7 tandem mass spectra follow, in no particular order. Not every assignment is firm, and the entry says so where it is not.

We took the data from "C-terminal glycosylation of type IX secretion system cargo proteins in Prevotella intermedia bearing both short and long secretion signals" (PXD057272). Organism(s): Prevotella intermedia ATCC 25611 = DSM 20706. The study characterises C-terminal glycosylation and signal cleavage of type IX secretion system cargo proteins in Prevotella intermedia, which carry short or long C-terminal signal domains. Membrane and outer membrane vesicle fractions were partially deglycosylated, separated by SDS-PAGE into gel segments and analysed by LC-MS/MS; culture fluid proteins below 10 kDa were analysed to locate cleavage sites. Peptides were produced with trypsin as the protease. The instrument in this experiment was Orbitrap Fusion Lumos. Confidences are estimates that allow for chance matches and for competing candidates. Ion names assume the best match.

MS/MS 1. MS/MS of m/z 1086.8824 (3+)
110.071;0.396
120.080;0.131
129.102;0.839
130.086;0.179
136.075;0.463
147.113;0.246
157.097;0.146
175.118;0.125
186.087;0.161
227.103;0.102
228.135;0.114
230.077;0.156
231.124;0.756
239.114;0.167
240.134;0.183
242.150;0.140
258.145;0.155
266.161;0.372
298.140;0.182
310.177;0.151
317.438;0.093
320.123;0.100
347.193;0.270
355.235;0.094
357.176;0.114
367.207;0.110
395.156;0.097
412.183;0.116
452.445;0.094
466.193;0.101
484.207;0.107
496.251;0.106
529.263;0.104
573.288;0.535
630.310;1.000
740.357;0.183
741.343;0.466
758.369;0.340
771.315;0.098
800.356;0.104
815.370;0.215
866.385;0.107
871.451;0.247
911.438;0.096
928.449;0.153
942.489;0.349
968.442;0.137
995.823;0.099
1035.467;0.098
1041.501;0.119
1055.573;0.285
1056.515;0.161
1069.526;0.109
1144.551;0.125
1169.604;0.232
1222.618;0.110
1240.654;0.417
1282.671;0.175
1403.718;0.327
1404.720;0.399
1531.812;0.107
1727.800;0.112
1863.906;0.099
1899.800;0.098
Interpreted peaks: 630.310 -> y6, 129.102 -> y1-H2O, 573.288 -> y5, 741.343 -> y7-NH3, 136.075 -> immonium Y, 1240.654 -> y12, 1404.720 -> y13 13C, 110.071 -> immonium H, 266.161 -> b2, 942.489 -> y9, 758.369 -> y7, 1403.718 -> y13, 1055.573 -> y10, 347.193 -> y3, 871.451 -> y8, 147.113 -> y1, 1169.604 -> b10, 815.370 -> b7, 740.357 -> y7-H2O, 298.140 -> internal PEA, 130.086 -> y1-NH3, 1282.671 -> b11, 239.114 -> internal HT, 1056.515 -> b9, 186.087 -> internal GQ, 230.077 -> internal ND, 258.145 -> y2-H2O, 928.449 -> b8, 242.150 -> internal IQ, 120.080 -> immonium F, 412.183 -> internal QGPE, 228.135 -> internal IN, 357.176 -> internal DIQ, 367.207 -> b3, 1531.812 -> y14, 496.251 -> b4, 227.103 -> internal PE, 320.123 -> internal GFD, 355.235 -> internal IQL
Potential peptides: {"KHTEGFDIQLINDSEKYGQLAIQGPEAEK": "secure"}

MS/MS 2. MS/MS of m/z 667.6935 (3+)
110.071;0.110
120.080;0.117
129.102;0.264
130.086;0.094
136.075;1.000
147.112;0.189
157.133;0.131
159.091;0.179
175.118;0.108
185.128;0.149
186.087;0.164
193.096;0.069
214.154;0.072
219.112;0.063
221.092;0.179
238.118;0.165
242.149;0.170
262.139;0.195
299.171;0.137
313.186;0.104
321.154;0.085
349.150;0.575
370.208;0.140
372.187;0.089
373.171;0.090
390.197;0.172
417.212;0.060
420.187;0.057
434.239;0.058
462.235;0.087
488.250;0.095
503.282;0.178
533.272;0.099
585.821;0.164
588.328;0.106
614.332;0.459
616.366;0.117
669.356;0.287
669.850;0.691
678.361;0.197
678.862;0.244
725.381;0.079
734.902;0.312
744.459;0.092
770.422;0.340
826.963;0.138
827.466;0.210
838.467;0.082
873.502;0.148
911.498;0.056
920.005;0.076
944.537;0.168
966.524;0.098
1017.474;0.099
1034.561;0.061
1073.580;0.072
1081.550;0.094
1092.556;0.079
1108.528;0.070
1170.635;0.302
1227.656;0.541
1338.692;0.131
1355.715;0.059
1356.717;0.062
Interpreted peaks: 136.075 -> immonium Y, 669.850 -> y12-NH3++, 349.150 -> b3, 1227.656 -> y11, 614.332 -> y11++, 770.422 -> y14++, 734.902 -> y13++, 1170.635 -> y10, 669.356 -> y12-H2O++, 129.102 -> y1-H2O, 678.862 -> y12++ 13C, 827.466 -> y15++ 13C, 678.361 -> y12++, 262.139 -> y2, 147.112 -> y1, 221.092 -> b2, 503.282 -> y4, 390.197 -> y3, 242.149 -> internal QL, 944.537 -> y8, 186.087 -> internal GQ, 585.821 -> y10++, 185.128 -> internal LA, 873.502 -> y7, 370.208 -> internal GQLA, 826.963 -> y15++, 299.171 -> internal GQL, 1338.692 -> y12-NH3, 157.133 -> internal LA-CO, 616.366 -> y5, 313.186 -> internal QLA, 533.272 -> b5, 130.086 -> y1-NH3, 744.459 -> y6, 373.171 -> y3-NH3, 372.187 -> y3-H2O, 462.235 -> b4, 321.154 -> a3, 214.154 -> internal QL-CO, 1073.580 -> y9, 193.096 -> a2, 1356.717 -> y12 13C, 1355.715 -> y12, 434.239 -> a4
Potential peptides: {"YGQLAIQGPEAEKIIQDK": "secure"}

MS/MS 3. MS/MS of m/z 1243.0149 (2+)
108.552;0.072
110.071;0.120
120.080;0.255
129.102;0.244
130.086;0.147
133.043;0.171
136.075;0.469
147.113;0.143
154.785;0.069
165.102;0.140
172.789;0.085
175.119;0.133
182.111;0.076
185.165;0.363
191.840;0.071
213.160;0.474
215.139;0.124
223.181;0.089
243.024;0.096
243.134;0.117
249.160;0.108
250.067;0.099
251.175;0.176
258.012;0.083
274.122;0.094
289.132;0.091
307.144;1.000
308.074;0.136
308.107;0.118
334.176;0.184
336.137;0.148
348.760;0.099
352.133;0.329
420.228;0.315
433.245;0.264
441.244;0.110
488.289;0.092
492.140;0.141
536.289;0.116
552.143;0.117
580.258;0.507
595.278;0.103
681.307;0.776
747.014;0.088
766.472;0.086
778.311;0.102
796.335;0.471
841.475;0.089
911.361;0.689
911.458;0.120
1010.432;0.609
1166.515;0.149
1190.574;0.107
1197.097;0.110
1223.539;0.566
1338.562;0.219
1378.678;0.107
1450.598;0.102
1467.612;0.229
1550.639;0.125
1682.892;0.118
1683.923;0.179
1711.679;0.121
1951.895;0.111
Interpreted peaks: 307.144 -> y2, 681.307 -> y5, 911.361 -> y7, 1010.432 -> y8, 1223.539 -> y11, 580.258 -> y4, 213.160 -> b2, 796.335 -> y6, 136.075 -> immonium Y, 185.165 -> a2, 352.133 -> internal YGM, 420.228 -> y3, 433.245 -> b4, 120.080 -> immonium F, 129.102 -> y1-H2O, 1467.612 -> y13, 1338.562 -> y12, 334.176 -> internal LYG, 133.043 -> immonium C(cam), 1166.515 -> y10, 336.137 -> internal GMF, 130.086 -> y1-NH3, 147.113 -> y1, 492.140 -> internal DDTC(cam), 308.074 -> internal C(cam)M(ox), 1550.639 -> y14-CH4SO, 308.107 -> internal FC(cam), 552.143 -> internal C(cam)M(ox)ED, 274.122 -> internal C(cam)I, 289.132 -> y2-H2O
Potential peptides: {"VLYGMFC(cam)M(ox)EDGGVVDDTC(cam)IC(cam)K": "favoured", "VLYGM(ox)FC(cam)MEDGGVVDDTC(cam)IC(cam)K": "outside chance"}

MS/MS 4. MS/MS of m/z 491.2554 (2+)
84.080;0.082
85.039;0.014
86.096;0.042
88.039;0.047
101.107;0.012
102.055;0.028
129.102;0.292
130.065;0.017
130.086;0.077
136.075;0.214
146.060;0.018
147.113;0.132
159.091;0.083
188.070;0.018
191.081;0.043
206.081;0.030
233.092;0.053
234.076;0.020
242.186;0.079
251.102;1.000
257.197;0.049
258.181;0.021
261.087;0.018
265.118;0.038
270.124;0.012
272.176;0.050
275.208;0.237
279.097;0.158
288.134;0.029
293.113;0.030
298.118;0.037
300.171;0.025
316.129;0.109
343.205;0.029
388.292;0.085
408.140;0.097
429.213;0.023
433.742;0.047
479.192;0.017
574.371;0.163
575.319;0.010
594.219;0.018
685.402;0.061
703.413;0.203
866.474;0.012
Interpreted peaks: 251.102 -> a2, 129.102 -> y1-H2O, 275.208 -> y2, 136.075 -> immonium Y, 703.413 -> y5, 574.371 -> y4, 279.097 -> b2, 147.113 -> y1, 316.129 -> internal EW, 408.140 -> b3, 388.292 -> y3, 159.091 -> immonium W, 84.080 -> immonium K-NH3, 242.186 -> internal IK, 130.086 -> y1-NH3, 685.402 -> y5-H2O, 272.176 -> internal WI-CO, 257.197 -> y2-H2O, 433.742 -> y6++, 88.039 -> a1, 86.096 -> immonium L/I, 265.118 -> internal YE-CO, 298.118 -> internal EW-H2O, 293.113 -> internal YE, 343.205 -> y5-H2O++, 288.134 -> internal EW-CO, 102.055 -> immonium E, 300.171 -> internal WI, 429.213 -> internal EWI, 258.181 -> y2-NH3, 594.219 -> b4, 261.087 -> b2-H2O, 479.192 -> internal YEW, 866.474 -> y6, 101.107 -> immonium K
Potential peptides: {"DYEWIKK": "secure"}

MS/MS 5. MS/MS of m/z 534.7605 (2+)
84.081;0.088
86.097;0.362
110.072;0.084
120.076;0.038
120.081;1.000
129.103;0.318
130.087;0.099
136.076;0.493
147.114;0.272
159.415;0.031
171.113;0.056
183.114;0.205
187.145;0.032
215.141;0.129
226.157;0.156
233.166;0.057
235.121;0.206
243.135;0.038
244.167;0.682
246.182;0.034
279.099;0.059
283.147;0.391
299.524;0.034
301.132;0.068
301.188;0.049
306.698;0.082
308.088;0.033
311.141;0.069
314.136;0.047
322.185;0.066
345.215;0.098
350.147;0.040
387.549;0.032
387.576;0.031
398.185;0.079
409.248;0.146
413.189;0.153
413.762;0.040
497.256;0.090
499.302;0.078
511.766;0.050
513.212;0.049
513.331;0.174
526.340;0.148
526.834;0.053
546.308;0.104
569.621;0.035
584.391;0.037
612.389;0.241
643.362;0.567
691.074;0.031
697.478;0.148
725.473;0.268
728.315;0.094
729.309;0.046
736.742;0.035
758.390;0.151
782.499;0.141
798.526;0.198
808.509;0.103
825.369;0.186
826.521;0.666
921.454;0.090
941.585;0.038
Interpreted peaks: 120.081 -> immonium F, 643.362 -> y5, 136.076 -> immonium Y, 283.147 -> a2, 129.103 -> y1-H2O, 147.114 -> y1, 758.390 -> y6, 409.248 -> y3, 546.308 -> y4, 130.087 -> y1-NH3, 921.454 -> y7, 497.256 -> internal PHYV, 84.081 -> immonium K-NH3, 110.072 -> immonium H, 398.185 -> internal PHY, 311.141 -> b2, 322.185 -> y5++, 513.212 -> internal YDPH, 350.147 -> internal DPH, 246.182 -> y2
Potential peptides: {"FYDPHYVK": "secure"}
Probable co-eluting peptide: RTQIIITPK, 2+, precursor 535.34. Ions: 244.167 -> y2, 345.215 -> y3, 499.302 -> b4, 612.389 -> b5, 725.473 -> b6, 826.521 -> b7

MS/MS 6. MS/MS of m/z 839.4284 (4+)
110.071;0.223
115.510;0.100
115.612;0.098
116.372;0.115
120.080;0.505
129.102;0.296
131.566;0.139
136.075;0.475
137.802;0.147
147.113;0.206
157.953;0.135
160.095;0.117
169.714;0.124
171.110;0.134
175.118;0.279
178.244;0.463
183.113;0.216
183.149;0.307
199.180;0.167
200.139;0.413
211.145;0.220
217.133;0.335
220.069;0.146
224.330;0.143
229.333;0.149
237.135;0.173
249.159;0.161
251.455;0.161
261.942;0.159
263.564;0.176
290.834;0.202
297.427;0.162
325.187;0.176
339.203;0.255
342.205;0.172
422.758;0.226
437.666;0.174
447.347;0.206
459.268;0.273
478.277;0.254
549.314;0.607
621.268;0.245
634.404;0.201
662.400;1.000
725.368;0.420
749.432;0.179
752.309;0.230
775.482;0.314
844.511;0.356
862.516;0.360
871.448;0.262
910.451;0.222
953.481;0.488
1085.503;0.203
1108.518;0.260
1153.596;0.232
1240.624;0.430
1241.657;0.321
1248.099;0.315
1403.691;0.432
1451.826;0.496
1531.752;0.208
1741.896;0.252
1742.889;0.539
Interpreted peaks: 662.400 -> b7, 549.314 -> b6, 120.080 -> immonium F, 953.481 -> y8, 136.075 -> immonium Y, 1403.691 -> y12, 1240.624 -> y11, 725.368 -> y6, 862.516 -> b9, 844.511 -> b9-H2O, 775.482 -> b8, 183.149 -> internal PI-CO, 175.118 -> y1, 459.268 -> y4, 871.448 -> y15++, 339.203 -> internal PIQ, 478.277 -> b5, 1741.896 -> y15, 621.268 -> internal PFGGFD, 1153.596 -> y10, 422.758 -> b9-H2O++, 110.071 -> immonium H, 211.145 -> internal PI, 1531.752 -> y13, 634.404 -> a7, 237.135 -> b2, 342.205 -> internal IID
Potential peptides: {"HVALGALISPFGGFDMPIQYSSIIDEHNAVR": "secure"}

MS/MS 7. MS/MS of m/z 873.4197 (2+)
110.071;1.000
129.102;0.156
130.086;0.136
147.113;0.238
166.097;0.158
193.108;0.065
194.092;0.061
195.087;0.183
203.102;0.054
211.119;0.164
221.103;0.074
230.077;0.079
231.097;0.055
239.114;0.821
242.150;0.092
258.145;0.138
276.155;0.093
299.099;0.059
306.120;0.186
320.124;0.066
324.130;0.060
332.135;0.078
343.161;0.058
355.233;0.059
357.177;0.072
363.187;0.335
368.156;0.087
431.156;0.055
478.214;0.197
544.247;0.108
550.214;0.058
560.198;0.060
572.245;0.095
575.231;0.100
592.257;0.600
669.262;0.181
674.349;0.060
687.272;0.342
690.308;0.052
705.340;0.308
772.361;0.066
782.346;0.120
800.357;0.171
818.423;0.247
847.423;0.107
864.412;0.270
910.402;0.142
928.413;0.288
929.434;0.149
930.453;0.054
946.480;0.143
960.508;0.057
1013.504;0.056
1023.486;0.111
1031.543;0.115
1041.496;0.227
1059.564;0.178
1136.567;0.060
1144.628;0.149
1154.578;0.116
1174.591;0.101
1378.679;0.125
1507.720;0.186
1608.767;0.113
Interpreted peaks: 110.071 -> immonium H, 239.114 -> b2, 592.257 -> y5, 687.272 -> b6, 363.187 -> y3, 705.340 -> y6, 928.413 -> b8, 864.412 -> prec-H2O++, 818.423 -> y7, 147.113 -> y1, 1041.496 -> b9, 478.214 -> y4, 1507.720 -> y13, 669.262 -> b6-H2O, 1059.564 -> y9, 800.357 -> b7, 211.119 -> a2, 129.102 -> y1-H2O, 946.480 -> y8, 910.402 -> b8-H2O, 258.145 -> y2-H2O, 130.086 -> y1-NH3, 1378.679 -> y12, 782.346 -> b7-H2O, 1154.578 -> b10, 1608.767 -> y14, 1023.486 -> b9-H2O, 544.247 -> a5, 1174.591 -> y10, 575.231 -> y5-NH3, 572.245 -> b5, 276.155 -> y2, 242.150 -> internal IQ, 368.156 -> b3, 230.077 -> internal ND, 221.103 -> b2-H2O, 357.177 -> internal DIQ, 772.361 -> a7, 320.124 -> internal GFD, 1136.567 -> b10-H2O, 355.233 -> internal IQL, 343.161 -> internal IND, 1013.504 -> a9, 231.097 -> internal TE, 203.102 -> internal TE-CO
Potential peptides: {"HTEGFDIQLINDSEK": "secure"}
Probable co-eluting peptide: QATTTVIALGTEGNTIR, 2+, precursor 873.47. Ions: 847.423 -> y8, 960.508 -> y9, 1031.543 -> y10, 1144.628 -> y11